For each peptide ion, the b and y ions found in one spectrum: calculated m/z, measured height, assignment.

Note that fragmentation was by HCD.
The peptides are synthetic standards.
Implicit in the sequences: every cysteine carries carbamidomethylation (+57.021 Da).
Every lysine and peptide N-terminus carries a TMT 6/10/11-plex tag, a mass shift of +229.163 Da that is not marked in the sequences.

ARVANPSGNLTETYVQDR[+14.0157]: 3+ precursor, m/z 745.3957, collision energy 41
189.135 | 100.0 "y1"
229.158 | 14.0 "b2 2+"
301.207 | 6.0 "b1"
304.162 | 8.0 "y2"
314.211 | 3.0 "b4 2+"
371.232 | 21.0 "b5 2+"
419.758 | 12.0 "b6 2+"
432.220 | 12.0 "y3"
457.308 | 7.0 "b2"
463.274 | 13.0 "b7 2+"
491.785 | 23.0 "b8 2+"
531.289 | 19.0 "y4"
548.807 | 52.0 "b9 2+"
605.349 | 10.0 "b10 2+"
627.414 | 6.0 "b4"
655.873 | 7.0 "b11 2+"
694.352 | 14.0 "y5"
720.394 | 4.0 "b12 2+"
741.457 | 17.0 "b5"
795.400 | 22.0 "y6"
924.442 | 13.0 "y7"
982.563 | 5.0 "b8"
1025.490 | 14.0 "y8"
1096.606 | 12.0 "b9"
1309.638 | 2.0 "y11"

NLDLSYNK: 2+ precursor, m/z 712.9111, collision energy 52
344.213 | 91.0 "b1"
376.276 | 15.0 "y1"
457.297 | 21.0 "b2"
490.319 | 7.0 "y2"
572.324 | 100.0 "b3"
653.382 | 4.0 "y3"
685.408 | 7.0 "b4"
740.414 | 3.0 "y4"
772.440 | 3.0 "b5"

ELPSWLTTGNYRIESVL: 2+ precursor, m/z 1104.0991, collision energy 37
231.170 | 3.0 "y2"
359.213 | 100.0 "b1"
472.297 | 68.0 "b2"
569.350 | 4.0 "b3"
656.382 | 9.0 "b4"
716.430 | 3.0 "y6"
824.438 | 8.0 "b12 2+"
842.461 | 10.0 "b5"
879.493 | 2.0 "y7"
880.980 | 2.0 "b13 2+"
945.502 | 8.0 "b14 2+"
955.545 | 11.0 "b6"
989.018 | 6.0 "b15 2+"
1038.552 | 8.0 "b16 2+"
1050.558 | 6.0 "y9"
1056.593 | 5.0 "b7"
1151.605 | 7.0 "y10"
1157.640 | 2.0 "b8"
1252.653 | 13.0 "y11"
1328.705 | 2.0 "b10"
1365.737 | 8.0 "y12"
1551.817 | 3.0 "y13"
1638.849 | 2.0 "y14"
1735.901 | 20.0 "y15"
1848.985 | 2.0 "y16"

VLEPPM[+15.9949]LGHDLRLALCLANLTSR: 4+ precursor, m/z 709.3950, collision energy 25
175.119 | 6.5 "y1"
329.239 | 6.5 "b1"
363.199 | 9.7 "y3"
442.323 | 6.5 "b2"
467.742 | 6.5 "y8 2+"
476.283 | 6.5 "y4"
524.284 | 3.2 "y9 2+"
535.299 | 3.2 "b12 3+"
571.365 | 96.8 "b3"
584.989 | 22.6 "y15 3+"
590.326 | 25.8 "y5"
596.673 | 16.1 "b14 3+"
603.997 | 16.1 "y16 3+"
610.339 | 12.9 "b9 2+"
634.367 | 25.8 "b15 3+"
641.691 | 12.9 "y17 3+"
661.363 | 35.5 "y6"
667.852 | 35.5 "b10 2+"
668.418 | 9.7 "b4"
687.711 | 41.9 "b16 3+"
694.396 | 6.5 "y12 2+"
723.054 | 9.7 "y19 3+"
725.406 | 35.5 "b17 3+"
749.085 | 38.7 "b18 3+"
750.938 | 61.3 "y13 2+"
755.405 | 100.0 "y20 3+"
774.447 | 16.1 "y7"
787.099 | 22.6 "b19 3+"
808.451 | 25.8 "y14 2+"
858.476 | 6.5 "b21 3+"
876.981 | 48.4 "y15 2+"
894.506 | 9.7 "b14 2+"
905.491 | 70.9 "y16 2+"
912.506 | 16.1 "b6"
934.477 | 12.9 "y8"
951.048 | 9.7 "b15 2+"
962.033 | 41.9 "y17 2+"
1031.063 | 6.5 "b16 2+"
1035.551 | 16.1 "y18 2+"
1047.562 | 6.5 "y9"
1082.612 | 9.7 "b8"

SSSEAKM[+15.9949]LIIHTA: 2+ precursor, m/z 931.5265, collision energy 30
191.103 | 1.0 "y2"
317.202 | 4.0 "b1"
328.162 | 44.0 "y3"
404.234 | 2.0 "b2"
441.246 | 15.0 "y4"
491.266 | 2.0 "b3"
524.806 | 3.0 "b6 2+"
554.330 | 4.0 "y5"
598.323 | 8.0 "b7 2+"
620.309 | 11.0 "b4"
654.865 | 34.0 "b8 2+"
667.414 | 3.0 "y6"
711.407 | 68.0 "b9 2+"
767.949 | 100.0 "b10 2+"
773.429 | 2.0 "y12 2+"
836.479 | 95.0 "b11 2+"
887.003 | 43.0 "b12 2+"
1048.604 | 8.0 "b6"
1171.707 | 2.0 "y8"
1195.639 | 4.0 "b7"
1242.744 | 5.0 "y9"
1308.723 | 10.0 "b8"
1421.807 | 20.0 "b9"
1534.891 | 20.0 "b10"

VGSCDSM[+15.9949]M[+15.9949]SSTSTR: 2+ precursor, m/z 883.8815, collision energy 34
175.119 | 33.0 "y1"
276.167 | 6.0 "y2"
329.239 | 56.0 "b1"
363.199 | 10.0 "y3"
386.260 | 12.0 "b2"
464.246 | 9.0 "y4"
473.292 | 14.0 "b3"
551.278 | 14.0 "y5"
633.323 | 9.0 "b4"
638.310 | 14.0 "y6"
748.350 | 100.0 "b5"
835.382 | 12.0 "b6"
982.417 | 7.0 "b7"
1019.413 | 17.0 "y9"
1438.524 | 6.0 "y13"

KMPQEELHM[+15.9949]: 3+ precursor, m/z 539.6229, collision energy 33
166.053 | 20.0 "y1"
294.218 | 6.0 "b1 2+"
303.112 | 16.0 "y2"
359.738 | 8.0 "b2 2+"
416.196 | 3.0 "y3"
472.294 | 7.0 "b4 2+"
536.815 | 20.0 "b5 2+"
587.428 | 1.0 "b1"
601.336 | 100.0 "b6 2+"
657.878 | 76.0 "b7 2+"
718.469 | 1.0 "b2"
726.408 | 3.0 "b8 2+"
1314.749 | 1.0 "b7"

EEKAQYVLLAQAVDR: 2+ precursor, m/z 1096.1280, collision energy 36
175.119 | 100.0 "y1"
290.146 | 10.0 "y2"
359.213 | 11.0 "b1"
460.251 | 10.0 "y4"
488.255 | 16.0 "b2"
588.310 | 9.0 "y5"
653.874 | 48.0 "b7 2+"
659.347 | 18.0 "y6"
710.416 | 54.0 "b8 2+"
766.958 | 41.0 "b9 2+"
772.431 | 20.0 "y7"
802.477 | 28.0 "b10 2+"
845.513 | 22.0 "b3"
852.504 | 29.0 "y13 2+"
866.506 | 19.0 "b11 2+"
885.515 | 24.0 "y8"
902.024 | 11.0 "b12 2+"
916.550 | 20.0 "b4"
917.025 | 31.0 "y14 2+"
984.584 | 18.0 "y9"
1009.072 | 10.0 "b14 2+"
1044.609 | 26.0 "b5"
1147.647 | 21.0 "y10"
1207.672 | 24.0 "b6"
1275.706 | 19.0 "y11"
1306.741 | 28.0 "b7"
1346.743 | 24.0 "y12"
1419.825 | 24.0 "b8"
1532.909 | 14.0 "b9"
1603.946 | 7.0 "b10"

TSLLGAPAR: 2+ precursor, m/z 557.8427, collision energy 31
175.119 | 78.0 "y1"
331.218 | 21.0 "b1"
343.209 | 14.0 "y3"
414.246 | 2.0 "y4"
418.250 | 17.0 "b2"
471.267 | 25.0 "y5"
531.334 | 38.0 "b3"
584.352 | 23.0 "y6"
644.418 | 34.0 "b4"
697.436 | 14.0 "y7"
701.440 | 62.0 "b5"
772.477 | 100.0 "b6"
784.468 | 48.0 "y8"
869.529 | 6.0 "b7"
940.567 | 39.0 "b8"

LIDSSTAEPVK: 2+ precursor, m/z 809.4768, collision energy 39
343.254 | 62.0 "b1"
376.276 | 64.0 "y1"
456.338 | 23.0 "b2"
475.344 | 5.0 "y2"
571.365 | 56.0 "b3"
572.397 | 100.0 "y3"
658.397 | 10.0 "b4"
701.440 | 11.0 "y4"
745.429 | 10.0 "b5"
772.477 | 8.0 "y5"
846.477 | 13.0 "b6"
873.524 | 6.0 "y6"
917.514 | 13.0 "b7"
960.556 | 4.0 "y7"
1046.557 | 29.0 "b8"
1047.588 | 18.0 "y8"
1143.609 | 3.0 "b9"
1162.615 | 7.0 "y9"
1242.678 | 3.0 "b10"
1275.699 | 6.0 "y10"